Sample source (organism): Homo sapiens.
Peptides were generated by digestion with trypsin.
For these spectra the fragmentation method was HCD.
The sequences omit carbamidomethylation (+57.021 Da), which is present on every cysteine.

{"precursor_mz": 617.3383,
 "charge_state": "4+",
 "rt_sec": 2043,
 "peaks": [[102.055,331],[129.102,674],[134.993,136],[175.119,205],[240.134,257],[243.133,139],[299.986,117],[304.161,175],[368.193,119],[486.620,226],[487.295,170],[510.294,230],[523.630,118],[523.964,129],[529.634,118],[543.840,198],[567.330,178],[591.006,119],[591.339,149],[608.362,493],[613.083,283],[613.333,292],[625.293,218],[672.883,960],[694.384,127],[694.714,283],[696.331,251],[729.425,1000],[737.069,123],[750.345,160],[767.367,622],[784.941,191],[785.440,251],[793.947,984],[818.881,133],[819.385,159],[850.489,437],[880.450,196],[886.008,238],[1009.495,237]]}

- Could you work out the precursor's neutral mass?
  First m/z − 1.00728, then × 4: 2465.324 Da.

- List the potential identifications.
  (-17.03)-QKQQEAALELEELKKKREER
Confidence in the match: 99%

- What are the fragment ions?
  175.119  y1
304.161  y2
487.295  y7++
543.840  y8++
608.362  y9++
672.883  y10++
729.425  y11++
486.620  y11+++
793.947  y12++
529.634  y12+++
850.489  y13++
567.330  y13+++
886.008  y14++
591.006  y14+++
240.134  b2
368.193  b3
625.293  b5
696.331  b6
767.367  b7
880.450  b8
1009.495  b9
784.941  y12-H2O++
785.440  y12-NH3++
750.345  b7-NH3
613.083  prec-NH3++++
243.133  int. LE
102.055  Imm-E
591.339  y14+++ 13C
613.333  prec-NH3++++ 13C

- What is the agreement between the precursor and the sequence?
  Referenced to the computed m/z of 617.3382, the error is +0.1 ppm.

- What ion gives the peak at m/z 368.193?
  m/z 368.193 is due to b3, that is, the first 3 residues (QKQ), charge 1+.

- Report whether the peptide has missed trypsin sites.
  The sequence shows 5: after K2, K14, K15, K16 and R17.